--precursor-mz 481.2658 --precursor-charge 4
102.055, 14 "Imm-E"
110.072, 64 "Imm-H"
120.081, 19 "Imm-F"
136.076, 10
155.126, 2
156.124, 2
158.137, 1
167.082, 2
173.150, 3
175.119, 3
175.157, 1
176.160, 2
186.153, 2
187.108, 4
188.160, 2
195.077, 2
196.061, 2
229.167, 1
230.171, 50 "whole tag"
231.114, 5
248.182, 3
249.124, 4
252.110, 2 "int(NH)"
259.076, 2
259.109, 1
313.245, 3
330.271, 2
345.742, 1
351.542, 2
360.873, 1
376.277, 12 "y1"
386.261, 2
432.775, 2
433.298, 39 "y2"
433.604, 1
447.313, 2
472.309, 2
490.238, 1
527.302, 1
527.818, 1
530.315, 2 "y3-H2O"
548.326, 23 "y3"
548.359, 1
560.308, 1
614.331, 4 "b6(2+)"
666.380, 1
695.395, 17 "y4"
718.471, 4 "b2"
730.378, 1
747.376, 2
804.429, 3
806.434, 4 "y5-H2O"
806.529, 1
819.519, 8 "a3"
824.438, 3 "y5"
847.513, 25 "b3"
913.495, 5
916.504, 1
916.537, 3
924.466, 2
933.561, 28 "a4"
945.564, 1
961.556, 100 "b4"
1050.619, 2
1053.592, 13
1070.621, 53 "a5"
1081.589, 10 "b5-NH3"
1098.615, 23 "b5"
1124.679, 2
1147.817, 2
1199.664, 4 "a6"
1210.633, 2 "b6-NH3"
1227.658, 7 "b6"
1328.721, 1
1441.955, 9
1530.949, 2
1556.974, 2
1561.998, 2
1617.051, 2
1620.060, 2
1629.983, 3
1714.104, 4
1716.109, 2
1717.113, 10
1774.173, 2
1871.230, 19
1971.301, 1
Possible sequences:
* [TMT6plex]-MK[TMT6plex]ENHEFDGK[TMT6plex] (prob. 0.99)
PTMs: a TMT 6/10/11-plex tag on the N-terminus, a TMT 6/10/11-plex tag on K2 and a TMT 6/10/11-plex tag on K10; Molecular formula: C76[13C]12H139N18[15N]3O24S; Precursor error: +0.2 ppm; Share of listed intensity explained: 74%; Cleavages seen: 8 of 9; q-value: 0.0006; Organism: Homo sapiens

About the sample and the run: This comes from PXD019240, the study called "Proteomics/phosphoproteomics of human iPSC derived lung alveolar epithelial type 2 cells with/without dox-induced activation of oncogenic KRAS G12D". Sample from Homo sapiens. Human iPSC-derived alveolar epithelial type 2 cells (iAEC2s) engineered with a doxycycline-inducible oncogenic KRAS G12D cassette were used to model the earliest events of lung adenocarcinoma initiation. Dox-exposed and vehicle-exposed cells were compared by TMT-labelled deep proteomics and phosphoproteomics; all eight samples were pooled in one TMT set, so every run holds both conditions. Sample conditions: strain: iPSC line with NKX2-1 GFP and SFTPC tdTomato reporters; material: iPSC-derived alveolar epithelial type 2 cells; genotype: doxycycline-inducible KRAS G12D in AAVS1; extract: whole proteome; tmt mix: doxycycline vs vehicle. Peptides were generated by digestion with trypsin. The instrument in this experiment was Q Exactive HF-X. Where isotope peaks gave a fragment's charge, it was converted to its singly charged m/z.